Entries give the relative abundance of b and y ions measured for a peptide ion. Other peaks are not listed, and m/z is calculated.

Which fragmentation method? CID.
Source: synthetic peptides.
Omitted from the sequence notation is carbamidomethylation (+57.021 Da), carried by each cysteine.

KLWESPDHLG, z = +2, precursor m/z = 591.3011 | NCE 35
242.1863 4 b2
326.1823 9 y3
428.2656 9 b3
497.2431 100 b8²⁺
527.2536 9 y9²⁺
538.2620 13 y5
553.7851 93 b9²⁺
557.3082 9 b4
625.2940 24 y6
644.3402 7 b5
754.3366 9 y7
856.4199 18 b7
940.4159 31 y8
993.4789 13 b8
1053.5000 29 y9

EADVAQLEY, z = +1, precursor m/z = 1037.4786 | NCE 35
415.1823 2 b4
424.2078 2 y3
486.2195 4 b5
552.2664 10 y4
614.2780 20 b6
623.3035 9 y5
722.3719 6 y6
727.3621 59 b7
837.3989 3 y7
856.4047 100 b8

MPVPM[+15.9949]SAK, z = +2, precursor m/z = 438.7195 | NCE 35
147.1128 1 y1
229.1005 8 b2
275.1387 3 y5²⁺
305.1819 1 y3
324.6729 21 y6²⁺
328.1689 66 b3
373.1993 84 y7²⁺
452.2173 1 y4
549.2701 100 y5
648.3385 37 y6
730.3262 4 b7
745.3913 94 y7

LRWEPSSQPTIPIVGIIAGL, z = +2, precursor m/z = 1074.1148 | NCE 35
373.2445 1 y4
456.2718 3 b3
486.3286 3 y5
543.3501 3 y6
585.3143 10 b4
591.7988 6 b10²⁺
642.4185 7 y7
648.3408 5 b11²⁺
682.3671 6 b5
753.4092 3 b13²⁺
755.5026 7 y8
769.3992 15 b6
802.9434 20 b14²⁺
831.4541 10 b15²⁺
852.5553 50 y9
856.4312 9 b7
887.9962 17 b16²⁺
944.5382 26 b17²⁺
965.6394 10 y10
980.0568 47 b18²⁺
984.4897 38 b8
1008.5675 27 b19²⁺
1017.5728 81 y19²⁺
1163.7399 19 y12
1182.5902 9 b10
1291.7983 2 y13
1295.6743 100 b11
1378.8304 1 y14
1465.8624 3 y15
1505.8110 11 b13
1562.9152 9 y16
1604.8795 8 b14
1661.9010 3 b15
1691.9578 2 y17
1774.9850 7 b16
1888.0691 7 b17

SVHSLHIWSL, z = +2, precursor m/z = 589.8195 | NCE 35
187.1077 1 b2
219.1339 11 y2
324.1666 8 b3
331.1745 1 b6²⁺
387.7165 20 b7²⁺
405.2133 16 y3
411.1987 3 b4
480.7561 71 b8²⁺
496.7693 68 y8²⁺
518.2973 4 y4
524.2827 100 b5
546.3035 2 y9²⁺
655.3562 5 y5
661.3416 19 b6
768.4403 3 y6
774.4257 55 b7
855.4723 12 y7
960.5050 23 b8
992.5312 6 y8
1047.5370 3 b9

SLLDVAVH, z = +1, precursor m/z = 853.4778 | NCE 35
255.1452 11 y2
314.2074 3 b3
326.1823 19 y3
425.2507 23 y4
429.2344 13 b4
528.3028 12 b5
540.2776 13 y5
599.3399 100 b6
653.3617 33 y6
698.4083 95 b7
766.4457 1 y7

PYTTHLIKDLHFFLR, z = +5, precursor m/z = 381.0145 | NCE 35
175.1190 9 y1
218.1394 5 y3²⁺
261.1234 10 b2
278.1658 5 y6³⁺
288.2030 70 y2
291.6736 55 y4²⁺
300.6425 21 b5²⁺
316.5081 15 y7³⁺
318.8517 4 b8³⁺
357.1845 62 b6²⁺
359.2064 6 y8³⁺
360.2030 47 y5²⁺
362.1711 8 b3
413.7265 10 b7²⁺
416.7451 55 y6²⁺
434.5958 29 y10³⁺
435.2714 63 y3
440.5751 100 b11³⁺
463.2187 2 b4
474.2585 61 y7²⁺
477.7740 10 b8²⁺
480.2821 25 y11³⁺
489.5979 18 b12³⁺
513.9647 19 y12³⁺
535.2875 2 b9²⁺
538.3060 15 y8²⁺
547.6472 24 y13³⁺
576.3154 1 b14³⁺
582.3398 21 y4
591.8295 1 b10²⁺
594.8480 4 y9²⁺
600.2776 12 b5
602.0016 2 y14³⁺
651.3901 6 y10²⁺
713.3617 8 b6
719.3987 1 y5
719.9195 4 y11²⁺
826.4457 3 b7